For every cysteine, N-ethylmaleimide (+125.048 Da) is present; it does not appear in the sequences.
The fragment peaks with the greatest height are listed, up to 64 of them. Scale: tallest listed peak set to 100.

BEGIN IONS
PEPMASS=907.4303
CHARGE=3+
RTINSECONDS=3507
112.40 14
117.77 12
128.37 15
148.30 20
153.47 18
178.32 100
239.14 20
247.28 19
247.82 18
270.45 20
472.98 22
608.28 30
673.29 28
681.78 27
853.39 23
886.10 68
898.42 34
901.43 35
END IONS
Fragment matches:
673.29 b6
608.28 b10++
681.78 b11++ +M(ox)
853.39 b14++ +IET
886.10 parent-CH4SO+++
901.43 parent-H2O+++
Potential peptides:
* TREGNDLYHEM(ox)IETGVIQLENDK (0.60)
Precursor neutral mass: 2719.269 Da

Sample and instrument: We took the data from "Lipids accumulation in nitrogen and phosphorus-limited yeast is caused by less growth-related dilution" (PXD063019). Species in the dataset: Yarrowia lipolytica and Rhodotorula toruloides. Experimental condition: strain: IFO0880; material: cells; method: label-free data-dependent acquisition, Orbitrap Fusion Lumos. Peptides were generated by digestion with trypsin. Fragmentation method: HCD.